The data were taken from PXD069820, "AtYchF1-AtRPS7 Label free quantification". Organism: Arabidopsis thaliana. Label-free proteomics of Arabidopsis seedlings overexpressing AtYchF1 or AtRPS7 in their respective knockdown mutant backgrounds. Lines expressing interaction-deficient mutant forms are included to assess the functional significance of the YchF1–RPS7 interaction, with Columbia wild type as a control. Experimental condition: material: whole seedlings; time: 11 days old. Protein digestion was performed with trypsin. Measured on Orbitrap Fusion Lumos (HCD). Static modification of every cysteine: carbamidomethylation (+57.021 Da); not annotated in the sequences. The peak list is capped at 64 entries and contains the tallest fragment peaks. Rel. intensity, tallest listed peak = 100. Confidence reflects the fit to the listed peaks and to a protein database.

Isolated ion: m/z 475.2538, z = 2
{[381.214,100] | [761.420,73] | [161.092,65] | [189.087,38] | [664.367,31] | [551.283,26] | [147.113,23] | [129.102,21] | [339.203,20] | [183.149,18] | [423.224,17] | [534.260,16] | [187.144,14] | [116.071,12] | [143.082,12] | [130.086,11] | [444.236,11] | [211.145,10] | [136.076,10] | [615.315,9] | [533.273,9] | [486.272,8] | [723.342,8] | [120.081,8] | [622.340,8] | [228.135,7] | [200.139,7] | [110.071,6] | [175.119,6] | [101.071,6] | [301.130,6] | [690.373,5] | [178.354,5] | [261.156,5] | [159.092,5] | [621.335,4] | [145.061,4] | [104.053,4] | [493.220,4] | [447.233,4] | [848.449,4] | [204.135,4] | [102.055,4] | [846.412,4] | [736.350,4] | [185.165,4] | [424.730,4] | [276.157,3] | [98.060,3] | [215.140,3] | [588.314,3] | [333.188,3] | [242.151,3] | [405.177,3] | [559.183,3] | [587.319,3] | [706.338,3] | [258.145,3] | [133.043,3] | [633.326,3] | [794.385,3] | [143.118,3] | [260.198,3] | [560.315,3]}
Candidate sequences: {"TSPLQFEK": "99%"}
Mods: none
Formula: C43H68N10O14
Monoisotopic mass: 948.4916 Da
Intensity explained: 73%
Bonds covered: 7 of 7
Measured neutral mass: 948.493 Da
Residues the ladder does not order: none
Peak assignments: 381.214 is y6 2+; 761.420 is y6; 161.092 is a2; 189.087 is b2; 664.367 is y5; 551.283 is y4; 147.113 is y1; 129.102 is y1-H2O; 339.203 is internal-PLQ; 183.149 is internal-PL-CO; 423.224 is y3; 534.260 is y4-NH3; 130.086 is y1-NH3; 211.145 is internal-PL; 615.315 is internal-PLQFE; 533.273 is y4-H2O; 486.272 is internal-PLQF; 120.081 is Imm-F; 101.071 is Imm-Q; 848.449 is y7; 102.055 is Imm-E; 424.730 is y7 2+; 276.157 is y2; 242.151 is internal-LQ; 405.177 is internal-QFE; 258.145 is a3